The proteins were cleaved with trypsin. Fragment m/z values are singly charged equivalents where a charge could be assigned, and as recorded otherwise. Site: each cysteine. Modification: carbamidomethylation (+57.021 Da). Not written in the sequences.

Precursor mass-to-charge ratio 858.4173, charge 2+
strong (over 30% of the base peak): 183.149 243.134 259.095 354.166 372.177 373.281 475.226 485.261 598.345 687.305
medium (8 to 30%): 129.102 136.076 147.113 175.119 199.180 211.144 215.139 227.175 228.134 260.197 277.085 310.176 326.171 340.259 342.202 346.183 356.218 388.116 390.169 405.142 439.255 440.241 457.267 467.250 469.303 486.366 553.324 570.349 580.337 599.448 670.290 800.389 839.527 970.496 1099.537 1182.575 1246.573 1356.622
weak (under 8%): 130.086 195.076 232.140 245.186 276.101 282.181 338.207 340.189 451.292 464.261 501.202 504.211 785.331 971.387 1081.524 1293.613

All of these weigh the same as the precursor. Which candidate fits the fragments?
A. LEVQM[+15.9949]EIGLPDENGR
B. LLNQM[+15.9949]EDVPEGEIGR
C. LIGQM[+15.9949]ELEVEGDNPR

Option A. Compare the matched b and y ions: 11 for A, 3 for B and 3 for C.

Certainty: almost certain
Annotated peaks: {"687.31": "y6", "243.13": "b2", "475.23": "y4", "970.50": "y9", "1099.54": "y10", "215.14": "a2", "1182.58": "y11-CH4SO", "346.18": "y3", "800.39": "y7", "175.12": "y1", "1246.57": "y11", "390.17": "internal M[+15.9949]EI", "405.14": "internal QM[+15.9949]E", "342.20": "b3", "1356.62": "y12-H2O", "326.17": "internal LPD", "504.21": "internal EVQM[+15.9949]", "232.14": "y2", "1081.52": "y10-H2O"}